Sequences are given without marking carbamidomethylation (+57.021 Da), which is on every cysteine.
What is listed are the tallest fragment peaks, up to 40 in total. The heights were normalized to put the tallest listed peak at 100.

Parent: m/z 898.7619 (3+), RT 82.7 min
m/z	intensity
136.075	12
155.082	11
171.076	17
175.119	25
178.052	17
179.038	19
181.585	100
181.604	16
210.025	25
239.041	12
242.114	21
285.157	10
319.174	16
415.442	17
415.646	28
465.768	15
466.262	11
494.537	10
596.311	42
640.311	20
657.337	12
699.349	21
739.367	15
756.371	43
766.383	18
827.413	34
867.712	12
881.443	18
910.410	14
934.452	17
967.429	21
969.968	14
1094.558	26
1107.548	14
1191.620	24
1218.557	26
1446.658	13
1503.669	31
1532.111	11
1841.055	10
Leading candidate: (-17.03)-QGPSGASGERGPPGPMGPPGLAGPPGESGR (probable)
Chemical formula: C113H176N36O39S; Calculated monoisotopic mass: 2693.2616 Da; Precursor mass error: +0.8 ppm; Explained intensity: 49%; Bonds covered: 12 of 29; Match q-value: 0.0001; Source protein: Collagen alpha-1(I) chain (COL1A1, P02452); Measured neutral mass: 2693.264 Da
Peak annotations: 155.08 is internal GP, 175.12 is y1, 242.11 is internal GPS, 319.17 is y3, 596.31 is y13++, 699.35 is y7, 756.37 is y8, 827.41 is y9, 910.41 is b10, 934.45 is b21++, 967.43 is b11, 969.97 is b22++, 1094.56 is y12, 1107.55 is y24++, 1191.62 is y13, 1218.56 is b14, 1446.66 is b16, 1503.67 is b17

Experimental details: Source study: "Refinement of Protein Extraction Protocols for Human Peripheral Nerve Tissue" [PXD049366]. The analysed material came from Homo sapiens. Conditions of this sample: material: sural nerve tissue, fresh frozen; extract: RIPA buffer then 8 M urea, Bullet Blender; dose: 600 µg tissue. Proteolysis: trypsin. Spectra were recorded on Orbitrap Eclipse using HCD fragmentation.